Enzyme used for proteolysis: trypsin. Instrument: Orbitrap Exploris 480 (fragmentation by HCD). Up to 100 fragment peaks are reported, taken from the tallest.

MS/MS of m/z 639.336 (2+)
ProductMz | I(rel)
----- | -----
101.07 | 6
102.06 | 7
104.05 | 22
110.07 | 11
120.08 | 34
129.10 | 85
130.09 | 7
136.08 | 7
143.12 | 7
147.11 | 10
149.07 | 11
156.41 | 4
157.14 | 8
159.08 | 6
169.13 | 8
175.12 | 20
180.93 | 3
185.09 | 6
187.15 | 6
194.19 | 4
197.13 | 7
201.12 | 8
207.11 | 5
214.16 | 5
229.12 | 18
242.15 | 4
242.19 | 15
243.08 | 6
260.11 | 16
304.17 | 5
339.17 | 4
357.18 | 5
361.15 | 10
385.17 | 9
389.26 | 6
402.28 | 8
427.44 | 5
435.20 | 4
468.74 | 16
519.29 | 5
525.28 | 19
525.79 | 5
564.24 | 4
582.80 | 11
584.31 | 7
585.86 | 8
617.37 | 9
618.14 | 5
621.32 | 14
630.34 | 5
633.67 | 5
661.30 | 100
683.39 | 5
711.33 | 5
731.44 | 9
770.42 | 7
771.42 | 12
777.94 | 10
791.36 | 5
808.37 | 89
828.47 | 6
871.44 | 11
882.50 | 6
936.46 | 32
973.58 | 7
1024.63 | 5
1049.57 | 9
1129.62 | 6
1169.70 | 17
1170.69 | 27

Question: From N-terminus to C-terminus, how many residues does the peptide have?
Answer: A total of 10 residues.

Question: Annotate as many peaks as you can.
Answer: 175.12 (y1 +R), 304.17 (y2 +E), 435.20 (y3 +M), 564.24 (y4 +E), 661.30 (y5 +P), 808.37 (y6 +F), 936.46 (y7 +K), 468.74 (y7^2+), 1049.57 (y8 +I), 525.28 (y8^2+), 582.80 (y9^2+ +D), 229.12 (b2 +ID), 617.37 (b5 +IKF), 791.36 (y6-NH3), 201.12 (a2), 630.34 (precursor-H2O^2+), 242.19 (int IK), 102.06 (imm(E)), 104.05 (imm(M)), 120.08 (imm(F))

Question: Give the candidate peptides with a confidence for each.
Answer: IDIKFPEMER, probability 0.99

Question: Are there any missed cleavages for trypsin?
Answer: 1, after K4.

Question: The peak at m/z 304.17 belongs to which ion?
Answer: mz=304.17; ion=y2; description=the last 2 residues (ER), charge 1+

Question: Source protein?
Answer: HD family phosphohydrolase (C3Y92_05235, A0A4P6HI12, Solidesulfovibrio carbinolicus), residues 247 to 256.

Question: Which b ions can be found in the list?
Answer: b2 and b5.